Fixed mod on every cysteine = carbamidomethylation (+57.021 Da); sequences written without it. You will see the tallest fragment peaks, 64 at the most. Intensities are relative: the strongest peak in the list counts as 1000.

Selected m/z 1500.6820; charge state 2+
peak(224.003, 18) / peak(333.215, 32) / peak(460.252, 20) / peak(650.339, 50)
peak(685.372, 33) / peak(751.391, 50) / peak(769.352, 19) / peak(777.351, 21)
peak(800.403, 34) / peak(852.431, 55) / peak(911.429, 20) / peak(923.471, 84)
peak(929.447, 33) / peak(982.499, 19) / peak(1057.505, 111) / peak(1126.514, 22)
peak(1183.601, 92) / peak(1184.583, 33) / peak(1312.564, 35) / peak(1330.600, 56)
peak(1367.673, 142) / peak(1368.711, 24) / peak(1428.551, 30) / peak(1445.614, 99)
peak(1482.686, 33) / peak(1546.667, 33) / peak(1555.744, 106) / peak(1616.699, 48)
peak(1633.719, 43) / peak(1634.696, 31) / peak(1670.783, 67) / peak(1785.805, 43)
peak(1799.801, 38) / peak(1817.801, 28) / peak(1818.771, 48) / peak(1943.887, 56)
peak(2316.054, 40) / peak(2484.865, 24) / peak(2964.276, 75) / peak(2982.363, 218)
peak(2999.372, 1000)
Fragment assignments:
333.215	y3
650.339	y6
685.372	b6
751.391	y7
800.403	b7
852.431	y8
911.429	b8-H2O
923.471	y9
929.447	b8
1057.505	b9
1126.514	b10-H2O
1183.601	y11
1312.564	b12-H2O
1330.600	b12
1367.673	y13
1445.614	b13
1546.667	b14
1555.744	y15
1616.699	b15-NH3
1633.719	b15
1670.783	y16
1785.805	y17
1799.801	b17-H2O
1817.801	b17
1943.887	y19
2316.054	y22
Plausible peptides:
1. FIVSHTDEQSADDTSPSPYATTSTESVK - 99%
Modifications: none
Formula: C127H194N32O52
Taxon: Streptomyces rimosus
Residues whose order the peaks leave open: F1-T6, S10-A11, P16-S17, P18-Y19, S23-E25, S26-K28

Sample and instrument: This sample is of Streptomyces rimosus subsp. rimosus origin. Sample conditions: material: cells. Enzymatic digestion was performed using trypsin. What were the spectra measured on? Q Exactive HF. Fragment m/z values are singly charged equivalents where a charge could be assigned, and as recorded otherwise.